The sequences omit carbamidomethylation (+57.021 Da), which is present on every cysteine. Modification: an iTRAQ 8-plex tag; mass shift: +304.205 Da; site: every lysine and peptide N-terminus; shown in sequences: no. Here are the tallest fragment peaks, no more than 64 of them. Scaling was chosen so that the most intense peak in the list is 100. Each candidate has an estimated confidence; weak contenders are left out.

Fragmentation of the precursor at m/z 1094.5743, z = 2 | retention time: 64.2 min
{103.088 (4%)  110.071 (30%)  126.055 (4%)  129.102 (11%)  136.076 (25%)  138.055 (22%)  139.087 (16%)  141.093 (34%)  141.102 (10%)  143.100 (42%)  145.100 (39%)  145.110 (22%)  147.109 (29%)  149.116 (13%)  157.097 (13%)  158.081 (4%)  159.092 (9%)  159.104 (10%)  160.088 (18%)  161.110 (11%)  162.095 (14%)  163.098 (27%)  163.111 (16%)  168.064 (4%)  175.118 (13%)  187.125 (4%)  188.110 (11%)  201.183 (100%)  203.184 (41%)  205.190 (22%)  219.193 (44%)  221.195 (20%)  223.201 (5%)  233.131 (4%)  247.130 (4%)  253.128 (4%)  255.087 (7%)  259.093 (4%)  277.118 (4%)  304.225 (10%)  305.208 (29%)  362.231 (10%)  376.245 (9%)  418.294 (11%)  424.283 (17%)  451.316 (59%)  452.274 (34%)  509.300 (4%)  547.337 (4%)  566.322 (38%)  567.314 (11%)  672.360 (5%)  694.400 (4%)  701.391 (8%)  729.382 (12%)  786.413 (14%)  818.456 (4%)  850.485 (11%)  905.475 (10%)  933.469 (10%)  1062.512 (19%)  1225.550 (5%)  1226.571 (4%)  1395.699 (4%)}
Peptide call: FNYGFEYLGVQDK
Confidence in the match: confident
Elemental formula: C89[13C]14H150N22[15N]2O28
Calculated monoisotopic mass: 2187.1462 Da
Mass error: -5.5 ppm
Share of listed intensity explained: 28%
Bond coverage: 10 of 12
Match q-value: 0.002
Taxon: Homo sapiens
Precursor neutral mass: 2187.134 Da
Residues whose order the peaks leave open: Y7-L8, Q11-D12
Annotation:
m/z 451.316: y1
m/z 566.322: b2
m/z 452.274: b1
m/z 305.208: whole tag
m/z 136.076: imm Y
m/z 1062.512: b6
m/z 424.283: a1
m/z 786.413: b4
m/z 729.382: b3
m/z 850.485: y5
m/z 933.469: b5
m/z 905.475: a5
m/z 701.391: a3
m/z 1395.699: b9
m/z 694.400: y3

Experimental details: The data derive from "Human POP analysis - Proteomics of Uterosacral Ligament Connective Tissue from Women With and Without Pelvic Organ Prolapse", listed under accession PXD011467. Organism of origin: Homo sapiens. Conditions of this sample: material: uterosacral ligament connective tissue. Digestion of the proteins employed trypsin. Instrument = Q Exactive.